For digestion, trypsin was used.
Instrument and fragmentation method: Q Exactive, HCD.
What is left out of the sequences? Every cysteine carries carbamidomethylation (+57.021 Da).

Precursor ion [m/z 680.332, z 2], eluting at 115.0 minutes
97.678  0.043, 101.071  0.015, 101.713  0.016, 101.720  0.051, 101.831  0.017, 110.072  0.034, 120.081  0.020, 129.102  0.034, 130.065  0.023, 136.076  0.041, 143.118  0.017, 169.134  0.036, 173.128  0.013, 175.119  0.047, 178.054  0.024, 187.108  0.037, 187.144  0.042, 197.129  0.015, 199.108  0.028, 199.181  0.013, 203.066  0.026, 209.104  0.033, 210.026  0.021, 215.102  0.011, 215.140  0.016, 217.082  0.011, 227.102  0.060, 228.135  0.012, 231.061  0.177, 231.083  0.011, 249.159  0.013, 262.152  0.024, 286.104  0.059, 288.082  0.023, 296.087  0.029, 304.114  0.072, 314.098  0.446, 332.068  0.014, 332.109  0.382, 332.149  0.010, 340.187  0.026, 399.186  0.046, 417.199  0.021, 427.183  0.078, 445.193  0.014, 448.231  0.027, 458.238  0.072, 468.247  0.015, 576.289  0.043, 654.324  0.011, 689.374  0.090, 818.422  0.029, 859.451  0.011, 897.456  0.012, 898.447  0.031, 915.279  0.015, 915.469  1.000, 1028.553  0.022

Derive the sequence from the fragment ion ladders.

For precursor m/z 680.332 and charge 2+: neutral mass 1358.649 Da.

Starting from water plus a proton (19.018), the y series reads from the C-terminus:
y1 175.119: +156.101 = R
y2 262.152: +87.033 = S
y3 448.231: +186.079 = W
y4 576.289: +128.058 = Q
y5 689.374: +113.085 = L/I
y6 818.422: +129.048 = E
y7 915.469: +97.047 = P
y8 1028.553: +113.084 = L/I
From the final y ion to the whole peptide (MH+): 331.10 = residues not identified by this step

b series read N-terminus first; origin at a proton (1.007):
b2 231.061: +230.054 = maybe D + D
b3 332.109: +101.048 = T
b4 445.193: +113.084 = L/I

What the steps support is <gap 230.054>TLPELQWSR; they leave the rest open. Any L could be I.

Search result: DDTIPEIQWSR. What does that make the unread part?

230.054: DD, 230.054 by calculation
The peptide's calculated mass is 1358.647 Da.

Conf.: very high
Explained peaks: Imm-Q 101.071, y1 175.119, internal TI-28 187.144, internal TI-18 197.129, internal PE-28 199.108, a2 203.066, internal TI 215.140, internal DT 217.082, internal PE 227.102, b2 231.061, y2 262.152, a3 304.114, b3-18 314.098, b3 332.109, internal IPE 340.187, a4 417.199, b4-18 427.183, b4 445.193, y3 448.231, y7^2 458.238, internal PEIQ 468.247, y4 576.289, internal PEIQW 654.324, y5 689.374, y6 818.422, y7-18 897.456, y7-17 898.447, y7 915.469, y8 1028.553